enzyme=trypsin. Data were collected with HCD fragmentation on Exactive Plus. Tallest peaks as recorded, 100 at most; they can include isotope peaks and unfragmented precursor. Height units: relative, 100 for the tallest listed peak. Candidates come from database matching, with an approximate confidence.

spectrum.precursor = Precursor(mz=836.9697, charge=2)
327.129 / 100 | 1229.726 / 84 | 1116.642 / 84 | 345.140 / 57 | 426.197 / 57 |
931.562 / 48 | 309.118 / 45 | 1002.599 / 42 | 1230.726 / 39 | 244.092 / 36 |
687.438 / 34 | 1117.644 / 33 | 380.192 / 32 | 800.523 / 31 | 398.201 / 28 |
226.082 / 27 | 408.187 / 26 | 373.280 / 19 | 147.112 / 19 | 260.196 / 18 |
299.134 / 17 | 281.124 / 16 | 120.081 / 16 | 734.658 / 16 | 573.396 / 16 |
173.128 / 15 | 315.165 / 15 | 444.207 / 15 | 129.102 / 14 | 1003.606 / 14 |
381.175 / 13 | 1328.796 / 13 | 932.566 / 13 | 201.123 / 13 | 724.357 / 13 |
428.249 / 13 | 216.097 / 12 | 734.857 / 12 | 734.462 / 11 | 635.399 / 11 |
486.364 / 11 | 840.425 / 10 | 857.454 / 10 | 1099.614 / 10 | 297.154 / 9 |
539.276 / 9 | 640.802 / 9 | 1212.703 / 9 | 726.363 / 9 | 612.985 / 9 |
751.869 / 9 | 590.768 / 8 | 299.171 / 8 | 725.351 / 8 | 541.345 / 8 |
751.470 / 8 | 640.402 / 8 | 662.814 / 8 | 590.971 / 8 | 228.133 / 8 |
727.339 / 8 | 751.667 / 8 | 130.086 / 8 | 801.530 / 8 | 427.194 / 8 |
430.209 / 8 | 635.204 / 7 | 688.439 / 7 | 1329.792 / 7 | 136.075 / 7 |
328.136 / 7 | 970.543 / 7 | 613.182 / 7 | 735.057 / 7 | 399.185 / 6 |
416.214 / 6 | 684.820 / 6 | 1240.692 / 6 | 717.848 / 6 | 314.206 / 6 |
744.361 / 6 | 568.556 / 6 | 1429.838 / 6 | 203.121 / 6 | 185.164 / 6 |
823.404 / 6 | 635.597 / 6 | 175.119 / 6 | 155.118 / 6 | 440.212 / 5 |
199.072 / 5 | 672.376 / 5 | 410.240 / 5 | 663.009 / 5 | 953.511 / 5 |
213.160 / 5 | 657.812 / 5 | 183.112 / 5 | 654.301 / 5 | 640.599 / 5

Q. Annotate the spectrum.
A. y1+ +K at 147.112, y2+ +L at 260.196, y3+ +L at 373.280, y4+ +L at 486.364, y5+ +S at 573.396, y6+ +N at 687.438, y7+ +I at 800.523, y8+ +M at 931.562, y9+ +A at 1002.599, y10+ +N at 1116.642, y11+ +L at 1229.726, y12+ +V at 1328.796, y13+ +T at 1429.838, b2+ +EN at 244.092, b3+ +T at 345.140, b4+ +V at 444.207, y1-H2O+ at 129.102, y1-NH3+ at 130.086, y10-NH3+ at 1099.614, y11-NH3+ at 1212.703, b2-H2O+ at 226.082, b3-H2O+ at 327.129, b4-H2O+ at 426.197, b5-H2O+ at 539.276, b6-NH3+ at 654.301, b7-H2O+ at 724.357, b7-NH3+ at 725.351, a2+ at 216.097, a4+ at 416.214, internal-TV-CO at 173.128, internal-TV-H2O at 183.112, internal-VL-CO at 185.164, internal-TV at 201.123, internal-VL at 213.160, internal-LN at 228.133, internal-NTV-H2O at 297.154, internal-LNA at 299.171, internal-TVL at 314.206, internal-NTV at 315.165, internal-NTVL at 428.249, internal-LNAM at 430.209, b3-H2O+ M+1 at 328.136, y6+ M+1 at 688.439, y7+ M+1 at 801.530, y8+ M+1 at 932.566, y9+ M+1 at 1003.606, y10+ M+1 at 1117.644, y11+ M+1 at 1230.726, y12+ M+1 at 1329.792

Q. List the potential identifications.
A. ENTVLNAMINSLLLK [99%]

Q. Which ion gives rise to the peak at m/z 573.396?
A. The peak at m/z 573.396 is y5+: the last 5 residues (SLLLK), charge 1+.